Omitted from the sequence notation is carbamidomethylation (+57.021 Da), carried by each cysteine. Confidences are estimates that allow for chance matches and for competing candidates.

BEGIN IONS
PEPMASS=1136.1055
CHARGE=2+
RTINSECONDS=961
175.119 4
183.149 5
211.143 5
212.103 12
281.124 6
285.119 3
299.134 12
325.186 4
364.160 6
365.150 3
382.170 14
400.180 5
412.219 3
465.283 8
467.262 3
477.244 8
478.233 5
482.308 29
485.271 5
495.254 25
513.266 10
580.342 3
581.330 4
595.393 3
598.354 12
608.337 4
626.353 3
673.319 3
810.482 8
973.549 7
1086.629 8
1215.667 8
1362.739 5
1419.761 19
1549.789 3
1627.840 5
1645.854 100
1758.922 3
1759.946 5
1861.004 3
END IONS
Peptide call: LPNSTLPEGFELYSQLPPLR, probability 99%
Modified residues: none; Monoisotopic mass: 2270.1947 Da; Mass error: +0.8 ppm; Share of listed intensity explained: 83%; Bonds covered: 14 of 19; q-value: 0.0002; Measured neutral mass: 2270.196 Da; Order not shown by the fragments: L1-P2, P7-E8, S14-Q15, P17-L19
What each peak is: y1 175.119; y4 482.308; y5 595.393; y7 810.482; y8 973.549; y9 1086.629; y10 1215.667; y10^2+ 608.337; y11 1362.739; y12 1419.761; y14 1645.854; b2 211.143; b3 325.186; b4 412.219; b5 513.266; b6 626.353; y4-NH3 465.283; y14-H2O 1627.840; b5-H2O 495.254; a2 183.149; a5 485.271; a6 598.354; PN internal 212.103; PNS-H2O internal 281.124; PNS internal 299.134; PNST internal 400.180; PEGFEL internal 673.319

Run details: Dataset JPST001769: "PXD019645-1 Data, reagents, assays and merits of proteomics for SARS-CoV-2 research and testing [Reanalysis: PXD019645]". Protease used: trypsin. Measured on Orbitrap Fusion Lumos.